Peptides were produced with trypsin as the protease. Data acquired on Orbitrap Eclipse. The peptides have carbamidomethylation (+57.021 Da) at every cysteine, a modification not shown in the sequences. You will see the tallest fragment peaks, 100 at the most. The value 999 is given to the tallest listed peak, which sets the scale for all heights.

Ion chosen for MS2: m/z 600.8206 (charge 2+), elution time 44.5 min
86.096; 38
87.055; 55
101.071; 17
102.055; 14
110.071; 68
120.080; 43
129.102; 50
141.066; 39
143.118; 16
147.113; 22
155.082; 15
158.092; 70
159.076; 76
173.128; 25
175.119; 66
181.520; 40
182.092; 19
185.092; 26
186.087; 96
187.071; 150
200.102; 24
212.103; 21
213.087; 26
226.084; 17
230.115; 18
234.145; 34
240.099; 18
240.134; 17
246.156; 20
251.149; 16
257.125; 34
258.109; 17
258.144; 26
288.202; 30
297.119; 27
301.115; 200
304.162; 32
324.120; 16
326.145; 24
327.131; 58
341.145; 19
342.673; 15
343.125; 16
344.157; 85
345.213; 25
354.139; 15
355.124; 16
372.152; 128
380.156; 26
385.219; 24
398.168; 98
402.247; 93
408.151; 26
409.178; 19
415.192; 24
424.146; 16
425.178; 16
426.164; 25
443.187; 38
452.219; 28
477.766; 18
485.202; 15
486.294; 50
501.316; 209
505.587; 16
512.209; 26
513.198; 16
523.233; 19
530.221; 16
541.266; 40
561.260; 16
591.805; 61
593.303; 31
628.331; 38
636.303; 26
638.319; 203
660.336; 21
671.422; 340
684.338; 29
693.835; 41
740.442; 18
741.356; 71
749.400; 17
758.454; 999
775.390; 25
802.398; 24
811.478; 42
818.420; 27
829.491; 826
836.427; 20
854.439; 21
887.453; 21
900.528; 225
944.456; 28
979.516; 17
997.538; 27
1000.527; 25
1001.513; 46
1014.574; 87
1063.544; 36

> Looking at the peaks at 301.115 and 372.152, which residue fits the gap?
The step is 71.037; alanine (A) has residue mass 71.037 and matches it.

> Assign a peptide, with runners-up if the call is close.
GENAASAVVNLR
Estimated probability: 0.99
Competing matches: none found

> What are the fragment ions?
Imm-L/I = 86.096 | Imm-N = 87.055 | Imm-E = 102.055 | y1-NH3 = 158.092 | a2 = 159.076 | y1 = 175.119 | int NA = 186.087 | b2 = 187.071 | int AAS-H2O = 212.103 | int AAS = 230.115 | int SAV-H2O = 240.134 | int NAA = 257.125 | int SAV = 258.144 | y2 = 288.202 | b3 = 301.115 | a4 = 344.157 | b4-H2O = 354.139 | b4-NH3 = 355.124 | b4 = 372.152 | y3-NH3 = 385.219 | y3 = 402.247 | a5 = 415.192 | b5-H2O = 425.178 | b5-NH3 = 426.164 | b5 = 443.187 | y4 = 501.316 | b6-H2O = 512.209 | b6-NH3 = 513.198 | b6 = 530.221 | y6 = 671.422 | y7-H2O = 740.442 | y7 = 758.454 | y8-H2O = 811.478 | y8 = 829.491 | y9 = 900.528 | y10-NH3 = 997.538 | y10 = 1014.574

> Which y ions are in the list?
y1, y2, y3, y4, y6, y7, y8, y9 and y10.

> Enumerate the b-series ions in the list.
b2, b3, b4, b5 and b6.